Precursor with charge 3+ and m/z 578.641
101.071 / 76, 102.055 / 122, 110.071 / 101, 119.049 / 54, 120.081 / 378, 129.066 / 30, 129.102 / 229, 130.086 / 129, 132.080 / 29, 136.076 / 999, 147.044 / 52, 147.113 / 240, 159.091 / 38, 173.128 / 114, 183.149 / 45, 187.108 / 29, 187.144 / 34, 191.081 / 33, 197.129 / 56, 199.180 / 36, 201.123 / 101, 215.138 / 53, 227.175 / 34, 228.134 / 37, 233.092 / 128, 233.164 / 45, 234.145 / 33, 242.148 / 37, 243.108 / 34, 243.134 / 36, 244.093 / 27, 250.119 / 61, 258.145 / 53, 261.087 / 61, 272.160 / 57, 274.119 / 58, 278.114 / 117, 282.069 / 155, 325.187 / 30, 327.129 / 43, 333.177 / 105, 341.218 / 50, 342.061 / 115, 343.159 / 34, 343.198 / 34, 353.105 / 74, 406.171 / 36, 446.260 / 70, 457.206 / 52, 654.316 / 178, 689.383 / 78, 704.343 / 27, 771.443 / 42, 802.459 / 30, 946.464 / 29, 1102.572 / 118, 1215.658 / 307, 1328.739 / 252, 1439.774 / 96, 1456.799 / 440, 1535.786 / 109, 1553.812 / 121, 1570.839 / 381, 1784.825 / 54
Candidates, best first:
#1 YNQILRIEEELGEK [99%]
Modified residues: none
Intensity explained: 63%
Source protein: phosphopyruvate hydratase (eno1b, Q6PC89)
Position in protein: 407-420
Species: Danio rerio
Neutral mass: 1732.901 Da
Order taken from the database: I7-E8, G12-E13
Peaks accounted for: imm Q (101.07), imm E (102.06), y1-H2O (129.10), y1-NH3 (130.09), imm Y (136.08), y1 (147.11), internal-IL-CO (199.18), internal-IE-CO (215.14), internal-IL (227.18), internal-QI (242.15), internal-NQ (243.11), internal-IE (243.13), a2 (250.12), y2-H2O (258.15), b2-NH3 (261.09), b2 (278.11), y3 (333.18), b3 (406.17), y4 (446.26), y6 (704.34), y8 (946.46), y9 (1102.57), y10 (1215.66), y11 (1328.74), y12-NH3 (1439.77), y12 (1456.80), y13-NH3 (1553.81), y13 (1570.84)

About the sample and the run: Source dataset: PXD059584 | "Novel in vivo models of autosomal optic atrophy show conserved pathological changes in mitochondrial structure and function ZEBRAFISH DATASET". Origin (species): Danio rerio. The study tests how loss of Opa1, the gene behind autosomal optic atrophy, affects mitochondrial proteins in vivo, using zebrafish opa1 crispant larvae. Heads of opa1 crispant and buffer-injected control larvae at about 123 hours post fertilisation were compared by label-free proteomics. Experimental condition: material: larval heads. Proteins were subjected to digestion with trypsin. The experiment used Q Exactive as its mass spectrometer. Note that fragments of known charge are reported as if singly charged.